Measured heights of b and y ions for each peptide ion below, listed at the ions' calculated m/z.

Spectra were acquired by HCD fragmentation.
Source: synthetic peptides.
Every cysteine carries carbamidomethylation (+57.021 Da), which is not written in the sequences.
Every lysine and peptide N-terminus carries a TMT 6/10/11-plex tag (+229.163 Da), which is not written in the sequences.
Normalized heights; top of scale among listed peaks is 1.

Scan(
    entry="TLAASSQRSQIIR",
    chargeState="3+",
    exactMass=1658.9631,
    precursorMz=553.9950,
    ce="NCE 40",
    moz=[175.119, 288.203, 331.218, 401.287, 444.302, 450.772, 515.339, 522.804, 529.346, 537.804, 566.320, 573.323, 586.376, 608.841, 616.378, 630.349, 665.383, 673.408, 686.891, 743.433, 760.440, 888.499],
    abundance=[1.00, 0.13, 0.19, 0.10, 0.26, 0.03, 0.48, 0.10, 0.10, 0.03, 0.06, 0.06, 0.42, 0.13, 0.48, 0.74, 0.23, 0.42, 0.42, 0.29, 0.10, 0.03],
    label=["y1+", "y2+", "b1+", "y3+", "b2+", "y7++", "b3+", "b8++", "y4+", "y9++", "b9++", "y10++", "b4+", "y11++", "y5+", "b10++", "y12++", "b5+", "b11++", "b12++", "b6+", "b7+"]
)

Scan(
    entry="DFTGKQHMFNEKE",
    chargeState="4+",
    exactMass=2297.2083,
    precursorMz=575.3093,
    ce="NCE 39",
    moz=[148.060, 345.197, 424.908, 468.588, 492.266, 504.300, 505.318, 517.611, 568.329, 593.313, 634.361, 636.859, 650.335, 702.379, 748.404, 775.913, 895.472, 897.456, 1026.513],
    abundance=[0.08, 0.19, 0.13, 0.02, 0.06, 0.40, 0.19, 0.01, 1.00, 0.04, 0.09, 0.19, 0.02, 0.02, 0.16, 0.01, 0.11, 0.01, 0.03],
    label=["y1+", "b1+", "b7+++", "b8+++", "b2+", "b5++", "y2+", "b9+++", "b6++", "b3+", "y3+", "b7++", "b4+", "b8++", "y4+", "b9++", "y5+", "b11++", "y6+"]
)

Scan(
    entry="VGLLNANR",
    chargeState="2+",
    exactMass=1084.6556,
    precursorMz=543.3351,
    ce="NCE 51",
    moz=[175.119, 289.162, 329.239, 360.199, 386.260, 474.242, 499.344, 587.326, 612.428, 700.410, 726.471, 757.432],
    abundance=[0.74, 0.09, 0.33, 0.09, 1.00, 0.07, 1.00, 0.05, 0.27, 0.01, 0.14, 0.07],
    label=["y1+", "y2+", "b1+", "y3+", "b2+", "y4+", "b3+", "y5+", "b4+", "y6+", "b5+", "y7+"]
)

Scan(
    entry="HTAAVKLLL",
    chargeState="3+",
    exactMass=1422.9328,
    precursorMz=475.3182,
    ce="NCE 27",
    moz=[132.102, 234.642, 245.186, 270.161, 305.679, 355.213, 367.229, 468.277, 533.842, 539.314, 590.384, 610.351, 646.926, 715.528, 814.596],
    abundance=[0.08, 0.12, 0.19, 0.35, 0.38, 0.12, 0.12, 0.08, 1.00, 0.12, 0.73, 0.23, 0.08, 0.15, 0.04],
    label=["y1+", "b2++", "y2+", "b3++", "b4++", "b5++", "b1+", "b2+", "b6++", "b3+", "b7++", "b4+", "b8++", "y4+", "y5+"]
)

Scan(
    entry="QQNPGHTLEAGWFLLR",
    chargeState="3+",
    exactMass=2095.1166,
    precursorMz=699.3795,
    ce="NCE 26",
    moz=[175.119, 288.203, 358.229, 401.287, 446.235, 486.287, 496.759, 548.355, 552.814, 553.301, 600.330, 603.338, 617.823, 653.341, 671.867, 681.852, 734.435, 748.904, 754.405, 774.891, 791.456, 848.426, 862.493, 869.955, 891.463, 904.968, 961.510, 991.536, 1104.620, 1205.668, 1342.727],
    abundance=[0.12, 0.03, 0.03, 0.04, 0.88, 0.05, 1.00, 0.07, 0.02, 0.30, 0.36, 0.02, 0.62, 0.43, 0.25, 0.20, 0.11, 0.19, 0.54, 0.08, 0.38, 0.09, 0.41, 0.01, 0.06, 0.08, 0.04, 0.49, 0.43, 0.46, 0.03],
    label=["y1+", "y2+", "b1+", "y3+", "b6++", "b2+", "b7++", "y4+", "y9++", "b8++", "b3+", "y10++", "b9++", "b10++", "y11++", "b11++", "y5+", "y13++", "b5+", "b12++", "y6+", "b13++", "y7+", "y15++", "b6+", "b14++", "b15++", "y8+", "y9+", "y10+", "y11+"]
)

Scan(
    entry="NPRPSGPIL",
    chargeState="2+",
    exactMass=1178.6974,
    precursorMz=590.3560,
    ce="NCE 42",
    moz=[132.102, 245.186, 342.239, 344.213, 347.714, 391.230, 399.260, 419.740, 441.266, 468.267, 486.292, 524.809, 583.345, 597.367, 739.446, 836.499, 838.473],
    abundance=[0.11, 0.05, 0.10, 1.00, 0.04, 0.10, 0.04, 0.25, 0.04, 0.45, 0.04, 0.15, 0.32, 0.08, 0.02, 0.57, 0.15],
    label=["y1+", "y2+", "y3+", "b1+", "b4++", "b5++", "y4+", "b6++", "b2+", "b7++", "y5+", "b8++", "y6+", "b3+", "y7+", "y8+", "b6+"]
)

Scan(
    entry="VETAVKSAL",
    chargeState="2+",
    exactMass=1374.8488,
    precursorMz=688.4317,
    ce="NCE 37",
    moz=[329.239, 458.281, 543.850, 559.329, 587.366, 622.884, 630.366, 647.429, 729.434, 746.497, 817.534, 918.582, 1047.625],
    abundance=[0.83, 0.78, 0.60, 0.54, 0.69, 1.00, 0.48, 0.61, 0.53, 0.32, 0.23, 0.39, 0.64],
    label=["b1+", "b2+", "b6++", "b3+", "b7++", "b8++", "b4+", "y4+", "b5+", "y5+", "y6+", "y7+", "y8+"]
)

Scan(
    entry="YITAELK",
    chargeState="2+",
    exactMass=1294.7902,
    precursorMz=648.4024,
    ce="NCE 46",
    moz=[376.276, 393.234, 489.360, 506.318, 607.365, 618.402, 678.402, 689.440, 790.487, 807.445, 903.571, 920.529],
    abundance=[0.41, 1.00, 0.25, 0.30, 0.25, 0.10, 0.15, 0.09, 0.10, 0.16, 0.04, 0.01],
    label=["y1+", "b1+", "y2+", "b2+", "b3+", "y3+", "b4+", "y4+", "y5+", "b5+", "y6+", "b6+"]
)